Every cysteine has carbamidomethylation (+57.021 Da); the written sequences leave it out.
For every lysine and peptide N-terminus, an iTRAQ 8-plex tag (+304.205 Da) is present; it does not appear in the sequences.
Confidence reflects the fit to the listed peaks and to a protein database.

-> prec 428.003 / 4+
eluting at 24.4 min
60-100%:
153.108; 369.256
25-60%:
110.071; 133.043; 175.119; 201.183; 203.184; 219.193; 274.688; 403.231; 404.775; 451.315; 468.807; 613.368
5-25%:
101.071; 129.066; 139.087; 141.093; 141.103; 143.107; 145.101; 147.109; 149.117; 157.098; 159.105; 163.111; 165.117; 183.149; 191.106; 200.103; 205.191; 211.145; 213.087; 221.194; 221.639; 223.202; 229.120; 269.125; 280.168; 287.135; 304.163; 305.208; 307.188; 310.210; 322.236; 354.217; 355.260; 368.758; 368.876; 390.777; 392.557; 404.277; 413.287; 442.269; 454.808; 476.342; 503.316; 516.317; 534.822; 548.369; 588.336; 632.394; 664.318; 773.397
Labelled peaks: 175.12 y1+ +R | 304.16 y2+ +E | 403.23 y3+ +V | 516.32 y4+ +I | 613.37 y5+ +P | 307.19 y5++ | 773.40 y6+ +C | 369.26 b1++ +K | 404.78 b2++ +A | 468.81 b3++ +Q | 287.14 y2-NH3+ | 588.34 b5-H2O++ | 101.07 Imm-Q | 133.04 Imm-C(cam)
Likeliest peptide: KAQCPIVER
Probability correct: 0.99
Runners-up: none
Modified residues: only the fixed ones; Molecular formula: C60[13C]14H129N21[15N]2O20S; Calculated mass: 1707.9915 Da; Bonds covered: 8 of 8; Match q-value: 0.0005

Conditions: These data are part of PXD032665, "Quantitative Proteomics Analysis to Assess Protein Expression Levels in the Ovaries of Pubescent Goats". The sample was prepared from Capra hircus. Recorded for this sample: strain: Anhui white goat; material: ovary; itraq mix: prepubertal and pubertal ovaries. Enzyme: trypsin. Analysis was carried out on Q Exactive HF.